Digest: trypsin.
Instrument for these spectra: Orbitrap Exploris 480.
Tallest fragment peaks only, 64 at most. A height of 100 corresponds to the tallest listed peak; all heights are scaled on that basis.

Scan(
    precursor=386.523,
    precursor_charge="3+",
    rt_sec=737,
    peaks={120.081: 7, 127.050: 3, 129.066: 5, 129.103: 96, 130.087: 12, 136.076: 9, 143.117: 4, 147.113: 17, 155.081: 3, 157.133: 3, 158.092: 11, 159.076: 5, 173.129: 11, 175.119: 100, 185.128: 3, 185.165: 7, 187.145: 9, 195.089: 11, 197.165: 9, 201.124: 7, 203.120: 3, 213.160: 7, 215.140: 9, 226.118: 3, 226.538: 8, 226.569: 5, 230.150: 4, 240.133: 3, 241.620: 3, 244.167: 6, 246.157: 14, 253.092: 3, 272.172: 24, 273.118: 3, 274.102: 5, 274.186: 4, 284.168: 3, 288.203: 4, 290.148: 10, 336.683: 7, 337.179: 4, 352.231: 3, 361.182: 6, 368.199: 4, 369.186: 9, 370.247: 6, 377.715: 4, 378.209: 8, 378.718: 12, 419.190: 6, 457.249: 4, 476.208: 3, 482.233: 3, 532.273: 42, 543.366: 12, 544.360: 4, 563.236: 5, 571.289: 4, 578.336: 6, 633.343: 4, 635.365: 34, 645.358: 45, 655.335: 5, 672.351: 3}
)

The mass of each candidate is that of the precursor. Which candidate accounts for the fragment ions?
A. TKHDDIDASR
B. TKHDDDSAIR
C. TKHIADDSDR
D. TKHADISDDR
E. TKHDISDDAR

Option: E; peptide: TKHDISDDAR.

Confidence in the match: confident
Marked peaks: 175.119 is y1, 246.157 is y2, 158.092 is y1-NH3, 361.182 is y3, 563.236 is y5, 230.150 is b2, 273.118 is y5-H2O^2+, 482.233 is b4, 241.620 is b4^2+, 476.208 is y4